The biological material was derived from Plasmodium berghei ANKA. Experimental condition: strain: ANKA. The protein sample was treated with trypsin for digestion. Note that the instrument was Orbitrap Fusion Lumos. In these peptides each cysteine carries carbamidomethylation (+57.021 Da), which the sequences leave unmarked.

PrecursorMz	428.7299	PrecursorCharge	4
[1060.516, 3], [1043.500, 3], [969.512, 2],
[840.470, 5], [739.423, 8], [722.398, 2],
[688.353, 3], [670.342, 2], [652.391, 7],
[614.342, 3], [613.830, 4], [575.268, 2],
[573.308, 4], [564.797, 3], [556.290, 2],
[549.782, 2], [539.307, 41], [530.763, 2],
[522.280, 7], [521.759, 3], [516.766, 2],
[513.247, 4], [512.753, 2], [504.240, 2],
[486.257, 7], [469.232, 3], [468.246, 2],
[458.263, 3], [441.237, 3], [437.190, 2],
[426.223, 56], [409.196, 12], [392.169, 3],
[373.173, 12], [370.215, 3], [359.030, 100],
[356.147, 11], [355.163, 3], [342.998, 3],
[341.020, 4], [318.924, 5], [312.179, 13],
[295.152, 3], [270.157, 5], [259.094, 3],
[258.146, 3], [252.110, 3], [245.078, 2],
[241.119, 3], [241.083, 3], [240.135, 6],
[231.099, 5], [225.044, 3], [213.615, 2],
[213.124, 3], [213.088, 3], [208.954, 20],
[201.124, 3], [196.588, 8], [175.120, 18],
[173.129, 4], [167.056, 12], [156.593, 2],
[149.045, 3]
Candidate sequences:
#1 KEDIKEETSIINHR (confidence 99%)
Modifications: none
Molecular formula: C72H122N22O26
Matched intensity: 59%
Bond coverage: 12 of 13
Assigned peaks: y2²⁺ (156.593); int SI-CO (173.129); y1 (175.120); int SI (201.124); int ET-H2O (213.088); y3²⁺ (213.615); int ET (231.099); b2-H2O (240.135); int EE-H2O (241.083); b2-NH3 (241.119); int ED (245.078); int NH (252.110); b2 (258.146); int EE (259.094); y4²⁺ (270.157); y2-NH3 (295.152); y2 (312.179); b3-H2O (355.163); b3-NH3 (356.147); y6²⁺ (370.215); b3 (373.173); y3-NH3 (409.196); y3 (426.223); a4 (458.263); b4-H2O (468.246); b4-NH3 (469.232); b4 (486.257); b9-H2O²⁺ (521.759); y4-NH3 (522.280); b9²⁺ (530.763); y4 (539.307); y9²⁺ (549.782); y10²⁺ (613.830); y5 (652.391); y6-NH3 (722.398); y6 (739.423); y7 (840.470); y8 (969.512); b9-NH3 (1043.500); b9 (1060.516)